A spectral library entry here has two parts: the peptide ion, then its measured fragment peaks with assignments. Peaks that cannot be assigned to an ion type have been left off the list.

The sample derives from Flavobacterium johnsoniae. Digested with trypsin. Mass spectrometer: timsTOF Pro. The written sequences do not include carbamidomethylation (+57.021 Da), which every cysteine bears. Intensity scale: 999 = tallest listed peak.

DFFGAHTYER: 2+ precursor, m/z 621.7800
235.106 93 a2
266.124 33 int(GAH)
392.164 25 b3-H2O
410.168 25 b3
467.190 48 b4
467.220 19 y3
550.259 22 y4-H2O
564.269 52 y9^2
568.267 215 y4
612.776 164 prec-H2O^2
613.263 18 prec-NH3^2
688.304 24 y5-NH3
705.329 293 y5
776.364 17 y6
815.373 19 y7-H2O
833.392 415 y7
963.430 52 y8-NH3
980.460 532 y8
1242.553 999 prec
Confidence: 0.99